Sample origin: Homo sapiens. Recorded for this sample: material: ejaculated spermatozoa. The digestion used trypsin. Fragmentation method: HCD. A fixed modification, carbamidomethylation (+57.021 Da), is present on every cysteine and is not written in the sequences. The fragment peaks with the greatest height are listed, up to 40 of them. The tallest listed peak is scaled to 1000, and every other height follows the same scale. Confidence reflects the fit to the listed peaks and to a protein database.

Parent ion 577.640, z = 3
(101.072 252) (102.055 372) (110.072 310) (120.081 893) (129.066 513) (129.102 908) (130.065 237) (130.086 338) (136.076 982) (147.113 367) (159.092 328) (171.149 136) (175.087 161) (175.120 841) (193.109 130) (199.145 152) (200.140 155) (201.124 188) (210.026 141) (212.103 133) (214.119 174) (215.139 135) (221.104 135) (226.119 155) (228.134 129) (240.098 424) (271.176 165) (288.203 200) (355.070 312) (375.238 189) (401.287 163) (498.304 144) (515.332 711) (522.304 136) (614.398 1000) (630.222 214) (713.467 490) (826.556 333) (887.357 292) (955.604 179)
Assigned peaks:
imm Q	101.072
a1	102.055
int VV-CO	171.149
y1	175.120
int VV	199.145
int NL-CO	200.140
int VN	214.119
int NL	228.134
b2-H2O	240.098
y2-NH3	271.176
y2	288.203
y3	401.287
y4-NH3	498.304
y4	515.332
y5	614.398
b5-H2O	630.222
y6	713.467
y7	826.556
b7-H2O	887.357
y8	955.604
What it could be:
  EQENM(ox)KELVVNLLR [0.99]
Elemental formula: C73H127N21O25S | Calculated mass: 1729.9033 Da | Matched intensity: 49% | Bonds covered: 8 of 13 | From protein: Coiled-coil domain-containing protein 146 (CCDC146, Q8IYE0) | Taxon: Homo sapiens | Observed mass: 1729.898 Da | Order not shown by the fragments: E1-K6